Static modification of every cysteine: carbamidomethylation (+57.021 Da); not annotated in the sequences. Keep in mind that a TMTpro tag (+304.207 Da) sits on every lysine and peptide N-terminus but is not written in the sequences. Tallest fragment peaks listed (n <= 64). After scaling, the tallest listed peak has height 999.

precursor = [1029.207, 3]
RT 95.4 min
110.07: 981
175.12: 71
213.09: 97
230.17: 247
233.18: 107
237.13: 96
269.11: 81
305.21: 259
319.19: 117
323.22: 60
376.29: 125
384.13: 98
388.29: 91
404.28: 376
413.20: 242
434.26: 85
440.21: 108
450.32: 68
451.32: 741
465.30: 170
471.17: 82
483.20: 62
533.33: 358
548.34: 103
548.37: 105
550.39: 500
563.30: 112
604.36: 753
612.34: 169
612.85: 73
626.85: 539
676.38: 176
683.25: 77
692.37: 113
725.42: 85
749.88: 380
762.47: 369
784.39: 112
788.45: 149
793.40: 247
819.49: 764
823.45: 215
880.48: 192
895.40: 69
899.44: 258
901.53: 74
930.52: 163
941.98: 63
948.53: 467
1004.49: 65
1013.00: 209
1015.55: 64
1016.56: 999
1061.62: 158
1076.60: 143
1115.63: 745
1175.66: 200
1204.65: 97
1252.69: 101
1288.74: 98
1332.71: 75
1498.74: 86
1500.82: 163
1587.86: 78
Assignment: VEAPSLDVHMDSPDINIEGPDVK
Confidence in the match: 0.99
Alternatives: none in contention
Chemical formula: C122[13C]14H219N29[15N]4O45S | Monoisotopic mass: 3084.5935 Da | Backbone bonds with an ion: 19 of 22 | Protein: Neuroblast differentiation-associated protein AHNAK (AHNAK, Q09666) | Position in protein: 4949-4971 | Precursor neutral mass: 3084.599 Da | Order taken from the database: P4-S5, P13-D14, P20-D21
Explained peaks: 110.07 = Imm-H, 213.09 = internal PD, 237.13 = internal VH, 269.11 = internal HM, 305.21 = whole tag, 376.29 = a1, 384.13 = internal HMD, 404.28 = b1, 413.20 = internal PSLD, 440.21 = internal PDIN, 451.32 = y1, 471.17 = internal HMDS, 483.20 = internal DVHM, 533.33 = b2, 550.39 = y2, 604.36 = b3, 626.85 = b9 2+, 692.37 = b10 2+, 749.88 = b11 2+, 762.47 = y4, 784.39 = b12-H2O 2+, 788.45 = b5, 793.40 = b12 2+, 819.49 = y5, 899.44 = b14 2+, 901.53 = b6, 930.52 = y6-H2O, 948.53 = y6, 1004.49 = b16-NH3 2+, 1013.00 = b16 2+, 1016.56 = b7, 1061.62 = y7, 1115.63 = b8, 1175.66 = y8, 1252.69 = b9, 1288.74 = y9, 1498.74 = b11, 1500.82 = y11, 1587.86 = y12

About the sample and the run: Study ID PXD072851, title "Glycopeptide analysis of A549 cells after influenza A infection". Experimental condition: organism: Homo sapiens; influenza A virus; strain: A549; material: cells; fraction: F13. The protease here was trypsin. Fragmentation mode: HCD.